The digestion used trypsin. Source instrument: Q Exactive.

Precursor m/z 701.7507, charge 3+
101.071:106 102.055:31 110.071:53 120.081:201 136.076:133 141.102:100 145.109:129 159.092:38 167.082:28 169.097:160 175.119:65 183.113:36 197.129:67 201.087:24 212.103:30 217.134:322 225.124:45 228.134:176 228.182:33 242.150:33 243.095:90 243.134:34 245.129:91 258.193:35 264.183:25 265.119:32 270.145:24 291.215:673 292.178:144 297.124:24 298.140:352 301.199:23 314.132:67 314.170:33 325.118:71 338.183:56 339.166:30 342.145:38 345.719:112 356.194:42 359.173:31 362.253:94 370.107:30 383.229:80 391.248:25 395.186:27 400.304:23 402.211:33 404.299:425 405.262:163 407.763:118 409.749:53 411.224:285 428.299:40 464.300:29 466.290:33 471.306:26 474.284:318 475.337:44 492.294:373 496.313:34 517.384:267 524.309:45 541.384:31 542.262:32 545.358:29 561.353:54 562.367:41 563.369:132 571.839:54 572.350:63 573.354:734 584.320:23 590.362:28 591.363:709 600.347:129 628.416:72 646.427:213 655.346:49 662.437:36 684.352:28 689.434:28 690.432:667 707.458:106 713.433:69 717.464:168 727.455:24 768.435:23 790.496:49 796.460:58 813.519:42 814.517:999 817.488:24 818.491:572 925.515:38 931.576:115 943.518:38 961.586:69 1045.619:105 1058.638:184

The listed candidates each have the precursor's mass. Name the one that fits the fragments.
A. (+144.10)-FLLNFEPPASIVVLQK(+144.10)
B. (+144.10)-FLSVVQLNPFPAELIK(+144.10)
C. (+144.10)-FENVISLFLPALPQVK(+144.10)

Choice B, (+144.10)-FLSVVQLNPFPAELIK(+144.10). The b and y ions that match come to 3 for A, 17 for B and 2 for C.

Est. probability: 0.99
Annotated peaks:
* 291.215 = y1
* 404.299 = y2
* 517.384 = y3
* 646.427 = y4
* 717.464 = y5
* 814.517 = y6
* 407.763 = y6++
* 961.586 = y7
* 1058.638 = y8
* 292.178 = b1
* 405.262 = b2
* 492.294 = b3
* 591.363 = b4
* 690.432 = b5
* 818.491 = b6
* 931.576 = b7
* 1045.619 = b8
* 628.416 = y4-H2O
* 474.284 = b3-H2O
* 573.354 = b4-H2O
* 264.183 = a1
* 464.300 = a3
* 563.369 = a4
* 662.437 = a5
* 790.496 = a6
* 141.102 = internal-PA-CO
* 169.097 = internal-PA
* 201.087 = internal-AE
* 212.103 = internal-NP
* 217.134 = internal-PF-CO
* 225.124 = internal-EL-H2O
* 228.134 = internal-VQ
* 242.150 = internal-QL
* 243.134 = internal-EL
* 245.129 = internal-PF
* 298.140 = internal-PAE
* 314.170 = internal-AEL
* 356.194 = internal-QLN
* 359.173 = internal-NPF
* 411.224 = internal-PAEL
* 524.309 = internal-PAELI
* 542.262 = internal-PFPAE
* 655.346 = internal-PFPAEL
* 101.071 = imm. Q
* 102.055 = imm. E
* 120.081 = imm. F
* 145.109 = intact tag